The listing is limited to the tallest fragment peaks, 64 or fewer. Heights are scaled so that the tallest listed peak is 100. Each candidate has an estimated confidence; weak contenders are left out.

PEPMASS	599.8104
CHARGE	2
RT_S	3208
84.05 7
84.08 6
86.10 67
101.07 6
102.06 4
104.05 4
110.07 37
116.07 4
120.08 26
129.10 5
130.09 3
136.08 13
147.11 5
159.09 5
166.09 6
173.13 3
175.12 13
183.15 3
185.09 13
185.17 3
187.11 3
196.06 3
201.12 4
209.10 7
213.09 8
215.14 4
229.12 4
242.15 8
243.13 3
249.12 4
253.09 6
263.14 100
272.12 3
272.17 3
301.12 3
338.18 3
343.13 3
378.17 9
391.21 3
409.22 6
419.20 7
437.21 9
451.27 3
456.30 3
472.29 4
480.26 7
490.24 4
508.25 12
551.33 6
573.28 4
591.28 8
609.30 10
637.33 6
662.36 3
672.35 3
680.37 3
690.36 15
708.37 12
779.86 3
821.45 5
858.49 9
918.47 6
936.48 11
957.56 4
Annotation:
84.05,Imm-E-H2O
86.10,Imm-L/I
102.06,a1
110.07,Imm-H
120.08,Imm-F
166.09,y1
173.13,int(TV-CO)
185.09,int(DP-CO)
201.12,int(TV)
209.10,int(HA)
213.09,int(DP)
229.12,int(ID)
263.14,y2
378.17,y3
409.22,a4
419.20,b4-H2O
437.21,b4
480.26,a5
490.24,b5-H2O
508.25,b5
591.28,b6-H2O
609.30,b6
680.37,a7
690.36,b7-H2O
708.37,b7
821.45,b8
918.47,b9-H2O
936.48,b9
Best match: EGIHATVIDPF
How sure: 99%
Modified residues: none
Calculated monoisotopic mass: 1197.6030 Da
Error: +2.7 ppm
Matched intensity: 71%
Cleavage: one end was not made by the enzyme
Order taken from the database: E1-H4

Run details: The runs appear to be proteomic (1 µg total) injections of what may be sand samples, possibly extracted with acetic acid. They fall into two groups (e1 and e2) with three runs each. Proteins were digested with trypsin. Which fragmentation method? HCD.